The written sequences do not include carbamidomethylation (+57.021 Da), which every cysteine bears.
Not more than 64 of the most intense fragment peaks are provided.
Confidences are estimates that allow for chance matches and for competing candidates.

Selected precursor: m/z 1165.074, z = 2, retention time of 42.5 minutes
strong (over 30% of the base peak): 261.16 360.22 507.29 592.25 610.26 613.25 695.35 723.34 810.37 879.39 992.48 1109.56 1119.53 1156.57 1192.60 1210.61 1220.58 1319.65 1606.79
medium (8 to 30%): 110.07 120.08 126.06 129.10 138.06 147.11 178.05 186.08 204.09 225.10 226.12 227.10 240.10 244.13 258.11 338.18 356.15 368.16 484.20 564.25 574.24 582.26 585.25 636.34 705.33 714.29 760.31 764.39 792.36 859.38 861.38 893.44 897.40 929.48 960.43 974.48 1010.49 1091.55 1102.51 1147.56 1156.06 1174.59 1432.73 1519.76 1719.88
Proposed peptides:
1. EQQSHLSSIVTPEEQEFVNK	firm
Molecular formula: C100H157N27O37
Calculated mass: 2328.1234 Da
Matched intensity: 86%
Cleavages seen: 15 of 19
From protein: Aggrecan core protein (Acan, Q61282)
Species: Mus musculus
Neutral mass: 2328.133 Da
Order taken from the database: E1-Q2, Q3-H5, P12-E13
Ions assigned: 110.07 = imm H, 120.08 = imm F, 129.10 = y1-H2O, 147.11 = y1, 225.10 = int SH, 227.10 = int PE, 240.10 = b2-H2O, 244.13 = y2-NH3, 258.11 = b2, 261.16 = y2, 338.18 = int SHL, 356.15 = int PEE, 360.22 = y3, 368.16 = b3-H2O, 484.20 = int PEEQ, 507.29 = y4, 582.26 = a5, 592.25 = b5-H2O, 610.26 = b5, 613.25 = int PEEQE, 636.34 = y5, 695.35 = a6, 705.33 = b6-H2O, 723.34 = b6, 760.31 = int PEEQEF, 764.39 = y6, 792.36 = b7-H2O, 810.37 = b7, 879.39 = b8-H2O, 893.44 = y7, 897.40 = b8, 992.48 = b9-H2O, 1010.49 = b9, 1091.55 = b10-H2O, 1102.51 = y9-NH3, 1109.56 = b10, 1119.53 = y9, 1156.06 = precursor-H2O++, 1156.57 = precursor-NH3++, 1192.60 = b11-H2O, 1210.61 = b11, 1220.58 = y10, 1319.65 = y11, 1432.73 = y12, 1519.76 = y13, 1606.79 = y14, 1719.88 = y15

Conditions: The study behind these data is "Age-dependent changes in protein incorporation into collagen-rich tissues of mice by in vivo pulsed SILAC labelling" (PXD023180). Sample species: Mus musculus. Conditions of this sample: treatment: pulsed SILAC heavy lysine diet. The digest was prepared with trypsin. Fragmentation type: HCD.